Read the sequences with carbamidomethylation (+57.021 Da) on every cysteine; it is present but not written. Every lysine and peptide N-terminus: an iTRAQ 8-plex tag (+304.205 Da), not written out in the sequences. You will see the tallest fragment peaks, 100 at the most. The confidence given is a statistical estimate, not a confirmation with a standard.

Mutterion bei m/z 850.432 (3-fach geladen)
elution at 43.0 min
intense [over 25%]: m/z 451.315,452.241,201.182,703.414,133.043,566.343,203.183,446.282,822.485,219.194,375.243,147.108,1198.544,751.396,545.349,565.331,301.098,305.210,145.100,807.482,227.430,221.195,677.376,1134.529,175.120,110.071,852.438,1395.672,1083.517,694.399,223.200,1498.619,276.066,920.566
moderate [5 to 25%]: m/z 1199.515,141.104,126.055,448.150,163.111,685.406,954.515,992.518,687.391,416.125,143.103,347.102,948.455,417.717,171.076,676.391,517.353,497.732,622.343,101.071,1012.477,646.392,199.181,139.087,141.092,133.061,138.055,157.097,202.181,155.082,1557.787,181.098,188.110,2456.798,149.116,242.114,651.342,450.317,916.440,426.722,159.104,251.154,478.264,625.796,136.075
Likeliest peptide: M[+15.9949]LGETCADCGTILLQDK
How sure: 0.99
Cleavages seen: 13 of 16; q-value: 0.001; Source protein: Zinc ribbon domain containing 2 (ZNRD2, A0A8C2RYM3); Protein's organism: Capra hircus; Residues whose order the peaks leave open: C9-I12
Labelled peaks:
* 101.071 = imm. Q
* 133.043 = imm. C(cam)
* 305.210 = cleaved tag
* 347.102 = int. CAD
* 448.150 = int. GETC
* 451.315 = y1
* 452.241 = b1
* 565.331 = b2
* 566.343 = y2
* 622.343 = b3
* 676.391 = y9^2+
* 677.376 = y3-NH3
* 687.391 = b4-CH4SO
* 694.399 = y3
* 751.396 = b4
* 807.482 = y4
* 852.438 = b5
* 920.566 = y5
* 1012.477 = b6
* 1083.517 = b7
* 1134.529 = b8-CH4SO
* 1198.544 = b8
* 1498.619 = b11-H2O

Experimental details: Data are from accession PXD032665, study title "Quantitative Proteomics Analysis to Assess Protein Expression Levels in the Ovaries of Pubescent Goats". The sample originates from Capra hircus. Conditions of this sample: strain: Anhui white goat; material: ovary; itraq mix: prepubertal and pubertal ovaries. Digestion: trypsin. The instrument used was Q Exactive HF.